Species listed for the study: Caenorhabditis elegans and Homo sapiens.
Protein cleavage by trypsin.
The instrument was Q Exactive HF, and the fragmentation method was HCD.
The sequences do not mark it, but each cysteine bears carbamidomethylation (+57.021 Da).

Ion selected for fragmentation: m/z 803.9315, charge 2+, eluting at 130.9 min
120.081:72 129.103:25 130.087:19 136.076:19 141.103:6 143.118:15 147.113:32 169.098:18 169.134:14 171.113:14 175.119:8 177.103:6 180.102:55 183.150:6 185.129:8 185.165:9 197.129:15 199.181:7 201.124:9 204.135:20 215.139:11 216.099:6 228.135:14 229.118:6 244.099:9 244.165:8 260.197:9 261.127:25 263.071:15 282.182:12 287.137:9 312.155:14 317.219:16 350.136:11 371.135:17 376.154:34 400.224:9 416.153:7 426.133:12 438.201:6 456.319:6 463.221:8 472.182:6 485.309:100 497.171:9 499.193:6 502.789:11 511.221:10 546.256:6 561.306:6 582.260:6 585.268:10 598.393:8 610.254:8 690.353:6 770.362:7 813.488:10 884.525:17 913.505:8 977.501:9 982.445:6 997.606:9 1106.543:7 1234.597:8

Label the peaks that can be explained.
129.103 y_1-H2O, 130.087 y_1-NH3, 136.076 imm. Y, 147.113 y_1, 197.129 b_2-CH4SO, 204.135 y_2, 261.127 b_2, 282.182 internal IPA, 287.137 internal ASQ, 312.155 b_3-CH4SO, 317.219 y_3, 350.136 internal DYA, 376.154 b_3, 426.133 internal M(ox)DY, 463.221 internal DYAI, 485.309 y_5, 497.171 internal M(ox)DYA, 546.256 b_5-CH4SO, 582.260 a_5, 598.393 y_6, 610.254 b_5, 813.488 y_8, 884.525 y_9, 997.606 y_10

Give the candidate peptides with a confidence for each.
{"LM(ox)DYAIASQIPALGK": "99%"}
Another precursor seems to contribute: VAGFGATESVEWLDK (2+, m/z 804.90): 171.113 b_2, 228.135 b_3, 561.306 y_4, 1106.543 y_9, 1234.597 y_11